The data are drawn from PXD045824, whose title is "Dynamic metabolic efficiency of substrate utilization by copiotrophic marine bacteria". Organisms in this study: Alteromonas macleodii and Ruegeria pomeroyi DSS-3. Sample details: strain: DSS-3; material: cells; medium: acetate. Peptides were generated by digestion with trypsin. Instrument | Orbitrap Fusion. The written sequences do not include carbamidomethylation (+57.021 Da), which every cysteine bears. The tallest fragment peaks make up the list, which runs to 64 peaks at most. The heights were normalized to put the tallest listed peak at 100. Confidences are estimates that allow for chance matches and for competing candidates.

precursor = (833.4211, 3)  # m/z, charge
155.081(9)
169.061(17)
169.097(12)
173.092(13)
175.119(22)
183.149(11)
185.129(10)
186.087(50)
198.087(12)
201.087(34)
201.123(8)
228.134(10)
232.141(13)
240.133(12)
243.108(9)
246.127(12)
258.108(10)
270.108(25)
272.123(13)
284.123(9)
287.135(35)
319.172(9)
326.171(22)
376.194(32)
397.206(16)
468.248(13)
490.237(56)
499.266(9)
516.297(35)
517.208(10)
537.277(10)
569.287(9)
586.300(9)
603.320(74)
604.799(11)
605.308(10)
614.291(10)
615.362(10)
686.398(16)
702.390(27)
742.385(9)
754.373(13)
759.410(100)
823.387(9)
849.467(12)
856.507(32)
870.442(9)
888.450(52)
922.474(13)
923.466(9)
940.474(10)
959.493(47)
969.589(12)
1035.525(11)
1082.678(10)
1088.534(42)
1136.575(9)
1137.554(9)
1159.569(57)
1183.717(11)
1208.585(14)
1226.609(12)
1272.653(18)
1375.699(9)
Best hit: GQTPLDAASVQSAIAEAEGVLNGSGR, probability 99%
PTMs: none
Elemental formula: C103H172N32O40
Calculated mass: 2497.2409 Da
Mass error: +0.2 ppm
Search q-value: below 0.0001
From protein: Phosphoglucosamine mutase (glmM, Q5LTP9)
Neutral mass: 2497.241 Da
Explained peaks: y1+ 175.119, y2+ 232.141, y3+ 319.172, y4+ 376.194, y5+ 490.237, y6+ 603.320, y7+ 702.390, y8+ 759.410, y9+ 888.450, y10+ 959.493, y11+ 1088.534, y12+ 1159.569, y13+ 1272.653, b2+ 186.087, b3+ 287.135, b8+ 754.373, b10+ 940.474, b13+ 1226.609, y6-NH3+ 586.300, y8-NH3+ 742.385, y9-H2O+ 870.442, b2-NH3+ 169.061, b3-NH3+ 270.108, b9-H2O+ 823.387, b12-H2O+ 1137.554, b13-H2O+ 1208.585, internal-AE-CO 173.092, internal-AI 185.129, internal-AE 201.087, internal-VQ 228.134, internal-DAA 258.108, internal-AEA 272.123, internal-PLD 326.171, internal-PLDA 397.206, internal-PLDAA 468.248